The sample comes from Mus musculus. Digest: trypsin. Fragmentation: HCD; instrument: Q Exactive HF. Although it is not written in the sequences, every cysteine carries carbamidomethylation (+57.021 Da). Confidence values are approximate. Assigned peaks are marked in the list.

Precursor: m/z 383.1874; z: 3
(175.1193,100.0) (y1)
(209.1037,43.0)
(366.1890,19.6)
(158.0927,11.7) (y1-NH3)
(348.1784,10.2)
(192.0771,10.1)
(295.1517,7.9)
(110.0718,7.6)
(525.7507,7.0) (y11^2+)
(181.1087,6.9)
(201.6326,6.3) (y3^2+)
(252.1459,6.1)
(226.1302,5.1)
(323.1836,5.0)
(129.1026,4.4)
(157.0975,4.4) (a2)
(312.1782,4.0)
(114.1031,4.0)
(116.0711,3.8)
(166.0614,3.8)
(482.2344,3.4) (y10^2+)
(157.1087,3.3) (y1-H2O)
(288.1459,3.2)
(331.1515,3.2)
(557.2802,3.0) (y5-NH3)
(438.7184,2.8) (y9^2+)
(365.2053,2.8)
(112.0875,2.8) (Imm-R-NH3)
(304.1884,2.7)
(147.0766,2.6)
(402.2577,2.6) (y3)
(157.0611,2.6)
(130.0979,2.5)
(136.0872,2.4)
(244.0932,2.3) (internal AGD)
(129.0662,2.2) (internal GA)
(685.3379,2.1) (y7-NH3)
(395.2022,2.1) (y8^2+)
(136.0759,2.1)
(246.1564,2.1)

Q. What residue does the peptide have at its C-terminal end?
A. R (arginine).

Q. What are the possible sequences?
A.
* PSSSSGAGDARR [99%]

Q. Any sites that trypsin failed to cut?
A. Yes: after R11 (1 in all).